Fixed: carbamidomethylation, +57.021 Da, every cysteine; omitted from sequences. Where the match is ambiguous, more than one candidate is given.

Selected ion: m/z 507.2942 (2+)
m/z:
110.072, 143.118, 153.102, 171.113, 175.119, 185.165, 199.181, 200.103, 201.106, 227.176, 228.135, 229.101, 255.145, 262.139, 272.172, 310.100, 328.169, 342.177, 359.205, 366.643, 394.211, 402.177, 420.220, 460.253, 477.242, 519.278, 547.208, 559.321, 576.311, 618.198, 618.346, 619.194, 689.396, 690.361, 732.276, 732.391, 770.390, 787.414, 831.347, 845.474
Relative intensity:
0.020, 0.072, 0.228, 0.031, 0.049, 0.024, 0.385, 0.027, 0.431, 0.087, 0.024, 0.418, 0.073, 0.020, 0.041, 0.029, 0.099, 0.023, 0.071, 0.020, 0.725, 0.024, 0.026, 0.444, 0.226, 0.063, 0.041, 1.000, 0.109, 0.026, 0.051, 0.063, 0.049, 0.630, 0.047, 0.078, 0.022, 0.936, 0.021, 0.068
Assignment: LIPMVTSPR
Match confidence: 0.99
Theoretical neutral mass: 1012.5739 Da; Error: -0.1 ppm; Share of listed intensity explained: 80%; Cleavages seen: 7 of 8; Neutral mass: 1012.574 Da; Order taken from the database: none
Peak identities: 175.12 [y1] | 272.17 [y2] | 359.21 [y3] | 460.25 [y4] | 559.32 [y5] | 690.36 [y6] | 787.41 [y7] | 394.21 [y7++] | 227.18 [b2] | 255.15 [y2-NH3] | 342.18 [y3-NH3] | 770.39 [y7-NH3] | 199.18 [a2] | 201.11 [internal PM-CO] | 229.10 [internal PM] | 328.17 [internal PMV]

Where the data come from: Taxon: Homo sapiens. Spectra were acquired by HCD fragmentation.